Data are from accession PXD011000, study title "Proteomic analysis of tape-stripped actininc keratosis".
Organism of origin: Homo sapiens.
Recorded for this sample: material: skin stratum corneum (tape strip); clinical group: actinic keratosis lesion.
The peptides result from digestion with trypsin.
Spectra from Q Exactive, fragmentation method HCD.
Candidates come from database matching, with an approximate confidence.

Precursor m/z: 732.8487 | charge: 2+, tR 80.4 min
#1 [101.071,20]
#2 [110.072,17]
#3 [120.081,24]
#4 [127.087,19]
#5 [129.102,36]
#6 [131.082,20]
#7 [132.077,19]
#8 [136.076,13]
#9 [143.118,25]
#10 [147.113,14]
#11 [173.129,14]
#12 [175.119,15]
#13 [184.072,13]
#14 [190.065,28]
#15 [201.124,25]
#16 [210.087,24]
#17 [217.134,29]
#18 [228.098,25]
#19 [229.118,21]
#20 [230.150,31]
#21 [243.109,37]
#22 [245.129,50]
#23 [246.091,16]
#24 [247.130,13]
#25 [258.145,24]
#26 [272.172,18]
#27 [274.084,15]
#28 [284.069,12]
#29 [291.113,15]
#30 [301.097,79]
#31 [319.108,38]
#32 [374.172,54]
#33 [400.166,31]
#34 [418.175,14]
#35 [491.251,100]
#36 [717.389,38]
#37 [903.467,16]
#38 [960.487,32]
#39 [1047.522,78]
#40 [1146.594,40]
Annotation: y1 175.119; a1 190.065; int. GTV 258.145; y2 272.172; a2 291.113; b2-H2O 301.097; b2 319.108; b3-H2O 400.166; b3 418.175; y7 717.389; y8 903.467; y9 960.487; y10 1047.522; y11 1146.594
Possible sequences:
1) [+57.0215]-C[+57.0215]TVSGWGTVTSPR - 70%